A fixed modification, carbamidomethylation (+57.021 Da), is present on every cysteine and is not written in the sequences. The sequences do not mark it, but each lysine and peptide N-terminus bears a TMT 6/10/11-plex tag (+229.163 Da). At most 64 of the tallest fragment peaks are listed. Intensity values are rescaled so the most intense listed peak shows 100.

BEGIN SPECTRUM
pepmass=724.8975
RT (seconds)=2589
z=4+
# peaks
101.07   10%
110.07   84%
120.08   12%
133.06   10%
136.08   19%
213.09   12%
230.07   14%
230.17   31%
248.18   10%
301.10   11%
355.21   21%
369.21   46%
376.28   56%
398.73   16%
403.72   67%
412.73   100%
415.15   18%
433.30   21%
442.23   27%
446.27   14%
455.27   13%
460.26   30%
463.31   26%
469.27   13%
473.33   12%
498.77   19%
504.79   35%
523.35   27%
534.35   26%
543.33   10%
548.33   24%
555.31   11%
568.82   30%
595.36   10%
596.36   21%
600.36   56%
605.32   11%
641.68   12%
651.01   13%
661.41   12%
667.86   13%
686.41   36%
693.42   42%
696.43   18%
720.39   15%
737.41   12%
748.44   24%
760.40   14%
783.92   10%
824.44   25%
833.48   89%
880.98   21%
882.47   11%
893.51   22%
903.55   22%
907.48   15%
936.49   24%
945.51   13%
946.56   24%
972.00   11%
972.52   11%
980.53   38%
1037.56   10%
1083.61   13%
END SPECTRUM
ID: EALGHSIAQLNAQHNHIFYFK, 50%; or EALGHSIAQLNAQHNHLFYFK, 50%
I/L variants: identical fragment masses.
What each peak is (top candidate): 101.07 immonium Q, 110.07 immonium H, 120.08 immonium F, 136.08 immonium Y, 230.17 cleaved tag, 369.21 b5++, 376.28 y1+, 403.72 b6-H2O++, 412.73 b6++, 460.26 b7-H2O++, 469.27 b7++, 504.79 b8++, 523.35 y2+, 543.33 b3+, 568.82 b9++, 600.36 b4+, 605.32 b15+++, 651.01 b16+++, 667.86 y8++, 686.41 y3+, 720.39 parent-H2O++++, 737.41 b5+, 824.44 b6+, 833.48 y4+, 880.98 y12++, 907.48 b15++, 936.49 y13-NH3++, 946.56 y5+, 972.00 y14-NH3++, 980.53 y14++, 1083.61 y6+

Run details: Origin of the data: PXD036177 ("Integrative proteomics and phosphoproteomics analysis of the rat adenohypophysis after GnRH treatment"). The sample originates from Rattus norvegicus. Conditions of this sample: material: adenohypophysis; multiplexed conditions: negative control and GnRH (gonadorelin) treated. The protein sample was treated with trypsin for digestion. Acquisition details: instrument Q Exactive HF, fragmentation HCD.